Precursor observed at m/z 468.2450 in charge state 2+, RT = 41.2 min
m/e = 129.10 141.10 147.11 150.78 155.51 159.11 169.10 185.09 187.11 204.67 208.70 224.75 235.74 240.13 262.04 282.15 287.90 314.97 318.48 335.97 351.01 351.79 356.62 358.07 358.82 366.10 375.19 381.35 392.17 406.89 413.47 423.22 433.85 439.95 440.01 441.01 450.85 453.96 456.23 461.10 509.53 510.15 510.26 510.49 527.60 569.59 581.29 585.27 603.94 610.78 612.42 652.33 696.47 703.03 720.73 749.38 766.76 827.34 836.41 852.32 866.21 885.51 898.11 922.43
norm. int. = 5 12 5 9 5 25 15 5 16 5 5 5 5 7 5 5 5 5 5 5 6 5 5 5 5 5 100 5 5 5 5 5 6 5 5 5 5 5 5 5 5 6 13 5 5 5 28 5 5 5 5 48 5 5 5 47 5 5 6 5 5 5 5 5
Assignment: VSPAASFEK
Certainty: almost certain
Competing matches: none found
Mods: none | Elemental formula: C42H66N10O14 | Calculated monoisotopic mass: 934.4760 Da | Error: -0.6 ppm | Intensity explained: 56% | Protein match: Acyl carrier protein (CHLRE_16g673109v5, Q6UKY4) | Residues: 71-79 | Organism: Chlamydomonas reinhardtii | Neutral mass: 934.475 Da
Interpreted peaks:
129.10  y1-H2O
147.11  y1
159.11  a2
169.10  b2-H2O
185.09  SP internal
187.11  b2
240.13  PAA internal
282.15  y5-H2O^2
375.19  y7^2
423.22  y3
510.26  y4
581.29  y5
652.33  y6
749.38  y7
836.41  y8

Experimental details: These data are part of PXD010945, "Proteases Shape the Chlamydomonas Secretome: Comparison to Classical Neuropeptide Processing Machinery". In terms of species, the sample is from Chlamydomonas reinhardtii. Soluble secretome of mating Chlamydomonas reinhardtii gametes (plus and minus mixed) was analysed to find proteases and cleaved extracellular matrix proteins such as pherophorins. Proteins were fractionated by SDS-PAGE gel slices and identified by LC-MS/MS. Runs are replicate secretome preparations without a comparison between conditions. Conditions of this sample: material: soluble secretome of mating gametes; extract: SDS-PAGE gel slice, tryptic digest. The digestion used trypsin. Measurements were performed with Orbitrap Fusion as the instrument.